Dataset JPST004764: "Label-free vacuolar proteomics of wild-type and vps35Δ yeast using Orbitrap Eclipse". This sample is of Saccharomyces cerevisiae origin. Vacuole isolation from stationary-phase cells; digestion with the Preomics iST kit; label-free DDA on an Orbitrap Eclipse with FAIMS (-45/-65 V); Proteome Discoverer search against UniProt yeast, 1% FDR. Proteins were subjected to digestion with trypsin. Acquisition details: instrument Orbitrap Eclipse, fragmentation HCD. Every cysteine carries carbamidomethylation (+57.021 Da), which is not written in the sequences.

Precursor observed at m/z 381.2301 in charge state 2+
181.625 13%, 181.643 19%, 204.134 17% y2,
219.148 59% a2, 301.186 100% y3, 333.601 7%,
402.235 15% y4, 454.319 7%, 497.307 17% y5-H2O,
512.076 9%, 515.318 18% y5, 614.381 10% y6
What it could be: {"FVLTPGK": 0.99}
Formula: C37H60N8O9
Share of listed intensity explained: 81%
Backbone bonds with an ion: 5 of 6
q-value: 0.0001
From protein: Protein EMP46 (EMP46, Q12396)
Protein's organism: Saccharomyces cerevisiae
Order not fixed by the main ion series: G6-K7